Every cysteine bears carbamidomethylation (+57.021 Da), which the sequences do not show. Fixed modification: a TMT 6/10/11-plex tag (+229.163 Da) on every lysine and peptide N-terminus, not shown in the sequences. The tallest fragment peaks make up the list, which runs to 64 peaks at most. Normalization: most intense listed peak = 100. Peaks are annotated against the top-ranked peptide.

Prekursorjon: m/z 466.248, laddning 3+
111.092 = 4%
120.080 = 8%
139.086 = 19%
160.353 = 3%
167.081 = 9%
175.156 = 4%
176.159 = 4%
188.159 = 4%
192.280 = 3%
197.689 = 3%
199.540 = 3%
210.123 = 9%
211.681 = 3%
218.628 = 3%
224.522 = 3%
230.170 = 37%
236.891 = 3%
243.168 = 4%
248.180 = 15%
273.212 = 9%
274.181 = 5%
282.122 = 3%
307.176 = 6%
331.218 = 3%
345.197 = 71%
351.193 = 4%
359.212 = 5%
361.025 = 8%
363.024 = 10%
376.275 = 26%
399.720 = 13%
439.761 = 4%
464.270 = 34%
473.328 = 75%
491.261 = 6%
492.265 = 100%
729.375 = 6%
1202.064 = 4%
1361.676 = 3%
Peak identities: 492.265 -> b2, 473.328 -> y2, 345.197 -> b1, 230.170 -> tag ion, 464.270 -> a2, 376.275 -> y1, 120.080 -> immonium F, 729.375 -> b5-H3PO4
ID: DFPAS[Phospho]PPK, probability 99%
Molecular formula: C56[13C]8H100N11[15N]2O19P
Protein: Ubiquitin-conjugating enzyme E2 S (UBE2S, Q16763)
Position in protein: 69-76
Species: Homo sapiens
Stretches of unproven order: P3-P6

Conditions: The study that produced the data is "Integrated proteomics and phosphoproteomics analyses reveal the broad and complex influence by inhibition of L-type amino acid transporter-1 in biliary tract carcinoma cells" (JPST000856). The sample was obtained from Homo sapiens. Experimental condition: strain: KKU-100; material: biliary tract cancer cells; extract: IMAC phosphopeptide enrichment. Cleaved with trypsin. Which instrument? Q Exactive.